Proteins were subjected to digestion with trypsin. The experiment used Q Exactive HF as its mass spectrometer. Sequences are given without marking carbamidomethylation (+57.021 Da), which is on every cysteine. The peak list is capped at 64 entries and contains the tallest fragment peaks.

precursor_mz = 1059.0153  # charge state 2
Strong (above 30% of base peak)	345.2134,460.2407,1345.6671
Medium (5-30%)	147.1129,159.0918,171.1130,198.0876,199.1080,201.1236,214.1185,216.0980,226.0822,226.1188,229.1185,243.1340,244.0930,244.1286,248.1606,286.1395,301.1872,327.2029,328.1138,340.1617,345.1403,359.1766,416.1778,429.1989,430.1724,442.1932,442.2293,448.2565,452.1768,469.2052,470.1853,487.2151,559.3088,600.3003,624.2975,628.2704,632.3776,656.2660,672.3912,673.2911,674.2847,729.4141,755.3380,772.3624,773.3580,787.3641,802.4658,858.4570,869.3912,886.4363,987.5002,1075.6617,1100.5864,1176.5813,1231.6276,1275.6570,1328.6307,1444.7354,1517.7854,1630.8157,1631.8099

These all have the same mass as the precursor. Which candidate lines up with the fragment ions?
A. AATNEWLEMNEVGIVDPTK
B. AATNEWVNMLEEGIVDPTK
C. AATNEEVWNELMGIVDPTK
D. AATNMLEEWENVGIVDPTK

B = AATNEWVNMLEEGIVDPTK.

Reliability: 99%
Explained peaks: y1 (147.11); y2 (248.16); y3 (345.21); y4 (460.24); y5 (559.31); y6 (672.39); y7 (729.41); y8 (858.46); y9 (987.50); y10 (1100.59); y11 (1231.63); y12 (1345.67); y13 (1444.74); y14 (1630.82); b3 (244.13); b5 (487.22); b6 (673.29); b7 (772.36); y3-H2O (327.20); y4-H2O (442.23); y12-NH3 (1328.63); b3-H2O (226.12); b4-H2O (340.16); b5-H2O (469.21); b5-NH3 (470.19); b6-NH3 (656.27); b7-NH3 (755.34); int. GI (171.11); int. TN-H2O (198.09); int. PT (199.11); int. VN (214.12); int. TN (216.10); int. NE-H2O (226.08); int. LE (243.13); int. NE (244.09); int. TNE (345.14); int. NML (359.18); int. ATNE (416.18); int. LEEG (429.20); int. NEW (430.17); imm(W) (159.09); y14 13C (1631.81)